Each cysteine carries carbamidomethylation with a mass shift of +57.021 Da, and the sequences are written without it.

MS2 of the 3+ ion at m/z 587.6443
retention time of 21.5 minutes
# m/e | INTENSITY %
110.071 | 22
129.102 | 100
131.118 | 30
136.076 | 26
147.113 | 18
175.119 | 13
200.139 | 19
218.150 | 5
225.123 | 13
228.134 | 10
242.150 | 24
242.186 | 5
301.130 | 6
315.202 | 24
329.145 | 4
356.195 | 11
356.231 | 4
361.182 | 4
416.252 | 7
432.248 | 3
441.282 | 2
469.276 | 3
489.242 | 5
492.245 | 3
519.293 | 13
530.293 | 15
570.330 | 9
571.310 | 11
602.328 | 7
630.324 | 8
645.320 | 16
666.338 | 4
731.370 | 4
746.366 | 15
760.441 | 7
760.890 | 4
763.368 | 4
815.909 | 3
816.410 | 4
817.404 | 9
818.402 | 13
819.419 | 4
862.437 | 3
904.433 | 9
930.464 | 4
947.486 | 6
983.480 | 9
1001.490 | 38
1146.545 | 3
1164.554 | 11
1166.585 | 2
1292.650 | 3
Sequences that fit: {"LQNIKYPSATN(+0.98)NTPAK": "good, 95%", "LQNIKYPSATNN(+0.98)TPAK": "speculative, 5%"}
The site of the modification is ambiguous.
Modifications: deamidation on N11 | Elemental formula: C77H125N21O26 | Calculated mass: 1759.9105 Da | Precursor mass error: +0.3 ppm | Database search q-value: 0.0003 | Source protein: Gem-associated protein 5 (GEMIN5, Q8TEQ6) | Protein positions: 1183-1198 | Precursor neutral mass: 1759.911 Da
Explained peaks, taking the likeliest candidate: {"129.102": "y1-H2O+", "136.076": "imm Y", "147.113": "y1+", "200.139": "y2-H2O+", "218.150": "y2+", "225.123": "b2-NH3+", "228.134": "int(NI)", "242.150": "b2+", "242.186": "int(IK)", "315.202": "y3+", "356.195": "b3+", "356.231": "int(NIK)", "416.252": "y4+", "441.282": "a4+", "469.276": "b4+", "492.245": "y10-H2O++", "519.293": "int(NIKY)", "530.293": "y5+", "645.320": "y6+", "746.366": "y7+", "760.441": "b6+", "815.909": "y15-NH3++", "816.410": "y15-NH3++ isotope", "817.404": "y8+", "904.433": "y9+", "983.480": "y10-H2O+", "1001.490": "y10+", "1146.545": "y11-H2O+", "1164.554": "y11+", "1292.650": "y12+"}

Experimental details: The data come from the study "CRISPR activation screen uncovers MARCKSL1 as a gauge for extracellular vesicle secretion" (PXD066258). This one is from Homo sapiens. Proteins were proteolysed with trypsin. Ion dissociation was performed by HCD.